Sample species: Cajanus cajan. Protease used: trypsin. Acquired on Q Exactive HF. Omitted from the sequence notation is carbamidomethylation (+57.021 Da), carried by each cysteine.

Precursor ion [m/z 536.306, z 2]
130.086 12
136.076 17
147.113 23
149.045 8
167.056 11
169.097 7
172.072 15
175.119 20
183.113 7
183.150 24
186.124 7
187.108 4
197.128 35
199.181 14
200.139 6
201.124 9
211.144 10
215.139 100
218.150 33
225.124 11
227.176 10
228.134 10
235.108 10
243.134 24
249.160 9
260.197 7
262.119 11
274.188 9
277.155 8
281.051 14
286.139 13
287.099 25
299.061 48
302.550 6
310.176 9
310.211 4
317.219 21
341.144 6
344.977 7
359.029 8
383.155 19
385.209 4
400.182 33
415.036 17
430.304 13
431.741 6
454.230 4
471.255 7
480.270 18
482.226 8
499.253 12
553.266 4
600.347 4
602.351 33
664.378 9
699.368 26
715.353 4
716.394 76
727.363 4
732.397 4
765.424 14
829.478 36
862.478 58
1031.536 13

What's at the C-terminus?
Lysine, K.

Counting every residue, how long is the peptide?
The peptide is 10 residues long.

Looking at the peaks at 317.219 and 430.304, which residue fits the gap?
The separation is 113.085, consistent with leucine or isoleucine (L/I) at residue mass 113.084.

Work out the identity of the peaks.
215.139 a(2)+; 716.394 y(7)+; 829.478 y(8)+; 218.150 y(2)+; 400.182 int(INGD); 602.351 y(6)+; 699.368 y(7)-NH3+; 287.099 int(NGD); 243.134 b(2)+; 147.113 y(1)+; 317.219 y(3)+; 286.139 int(GDL); 430.304 y(4)+; 130.086 y(1)-NH3+; 225.124 b(2)-H2O+; 201.124 y(2)-NH3+; 200.139 y(2)-H2O+; 385.209 int(GDLV)

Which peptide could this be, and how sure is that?
1. ELINGDLVAK	high, 99%

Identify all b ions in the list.
b2.

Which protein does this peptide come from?
Photosystem I reaction center subunit III (KK1_001676, A0A151SKT6), residues 206 to 215.

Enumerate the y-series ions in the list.
y1, y2, y3, y4, y6, y7 and y8.

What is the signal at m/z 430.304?
m/z 430.304, ion y(4)+, the last 4 residues (LVAK), charge 1+.